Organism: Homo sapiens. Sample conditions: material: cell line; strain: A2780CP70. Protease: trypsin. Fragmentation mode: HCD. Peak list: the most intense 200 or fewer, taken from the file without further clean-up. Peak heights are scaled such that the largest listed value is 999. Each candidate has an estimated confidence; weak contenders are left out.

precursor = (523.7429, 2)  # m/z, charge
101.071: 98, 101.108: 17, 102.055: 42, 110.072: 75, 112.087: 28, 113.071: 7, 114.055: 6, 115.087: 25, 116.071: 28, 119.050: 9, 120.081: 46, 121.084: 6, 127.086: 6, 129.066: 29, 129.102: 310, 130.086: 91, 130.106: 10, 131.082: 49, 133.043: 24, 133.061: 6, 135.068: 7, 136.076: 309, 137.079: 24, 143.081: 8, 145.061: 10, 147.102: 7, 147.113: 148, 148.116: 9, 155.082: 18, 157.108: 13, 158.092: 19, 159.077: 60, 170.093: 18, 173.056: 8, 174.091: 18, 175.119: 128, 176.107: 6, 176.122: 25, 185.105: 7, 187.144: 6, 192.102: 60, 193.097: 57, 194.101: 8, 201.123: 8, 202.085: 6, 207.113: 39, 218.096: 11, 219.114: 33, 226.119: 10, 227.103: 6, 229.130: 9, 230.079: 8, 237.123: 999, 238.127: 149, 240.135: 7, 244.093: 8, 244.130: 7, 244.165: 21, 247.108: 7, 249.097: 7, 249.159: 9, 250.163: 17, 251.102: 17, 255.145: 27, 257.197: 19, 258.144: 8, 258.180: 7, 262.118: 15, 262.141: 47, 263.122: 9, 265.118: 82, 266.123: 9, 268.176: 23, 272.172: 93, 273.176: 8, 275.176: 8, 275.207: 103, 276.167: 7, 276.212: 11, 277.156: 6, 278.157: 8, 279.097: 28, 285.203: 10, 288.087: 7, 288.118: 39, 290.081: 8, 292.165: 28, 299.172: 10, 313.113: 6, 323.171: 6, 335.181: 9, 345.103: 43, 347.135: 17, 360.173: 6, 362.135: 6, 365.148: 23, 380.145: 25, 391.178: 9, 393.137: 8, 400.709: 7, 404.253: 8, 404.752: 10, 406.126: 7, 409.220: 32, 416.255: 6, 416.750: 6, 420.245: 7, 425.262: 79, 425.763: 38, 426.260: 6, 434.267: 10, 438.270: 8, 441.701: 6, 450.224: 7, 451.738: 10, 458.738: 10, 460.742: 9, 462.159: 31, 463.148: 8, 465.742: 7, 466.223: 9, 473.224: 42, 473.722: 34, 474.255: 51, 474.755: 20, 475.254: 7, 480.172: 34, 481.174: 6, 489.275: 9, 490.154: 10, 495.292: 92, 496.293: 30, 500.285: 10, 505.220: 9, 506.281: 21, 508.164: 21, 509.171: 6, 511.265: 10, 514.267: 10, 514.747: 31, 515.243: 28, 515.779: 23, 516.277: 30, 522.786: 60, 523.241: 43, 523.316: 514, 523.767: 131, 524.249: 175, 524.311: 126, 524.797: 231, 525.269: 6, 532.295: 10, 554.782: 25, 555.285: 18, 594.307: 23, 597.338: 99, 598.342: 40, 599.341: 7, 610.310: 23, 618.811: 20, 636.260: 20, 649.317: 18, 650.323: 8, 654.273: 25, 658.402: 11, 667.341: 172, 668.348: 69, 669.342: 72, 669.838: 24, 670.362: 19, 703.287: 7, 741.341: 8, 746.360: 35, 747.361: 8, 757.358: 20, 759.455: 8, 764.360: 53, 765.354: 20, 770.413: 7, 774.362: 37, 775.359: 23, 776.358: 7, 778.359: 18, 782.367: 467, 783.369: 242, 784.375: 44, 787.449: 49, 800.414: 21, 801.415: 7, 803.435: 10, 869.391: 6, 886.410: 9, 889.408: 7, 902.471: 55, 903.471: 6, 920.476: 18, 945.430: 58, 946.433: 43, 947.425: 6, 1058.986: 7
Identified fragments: 101.108 is immonium K, 129.102 is y1-H2O, 130.086 is y1-NH3, 130.106 is y1-H2O iso1, 136.076 is immonium Y, 137.079 is immonium Y iso1, 145.061 is internal DG-CO, 147.113 is y1, 148.116 is y1 iso1, 173.056 is internal DG, 230.079 is internal GDG, 237.123 is a2, 238.127 is a2 iso1, 247.108 is b2-H2O, 251.102 is internal YD-CO, 257.197 is y2-H2O, 258.180 is y2-NH3, 265.118 is b2, 266.123 is b2 iso1, 275.207 is y2, 276.212 is y2 iso1, 279.097 is internal YD, 292.165 is internal YK, 345.103 is internal DGDG, 362.135 is b3-H2O, 380.145 is b3, 393.137 is internal GDGY, 438.270 is y3, 473.224 is y8++, 473.722 is y8++ iso1, 495.292 is y4, 496.293 is y4 iso1, 667.341 is y6, 668.348 is y6 iso1, 764.360 is y7-H2O, 782.367 is y7, 783.369 is y7 iso1, 784.375 is y7 iso2, 945.430 is y8, 946.433 is y8 iso1
Peptide: TYDGDGYKK
Assignment confidence: confident
Mods: none; Backbone bonds with an ion: 7 of 8; From protein: Diphosphoinositol polyphosphate phosphohydrolase 1 (NUDT3, O95989); Protein positions: 11-19; Taxon: Homo sapiens; Residues the ladder does not order: G4-D5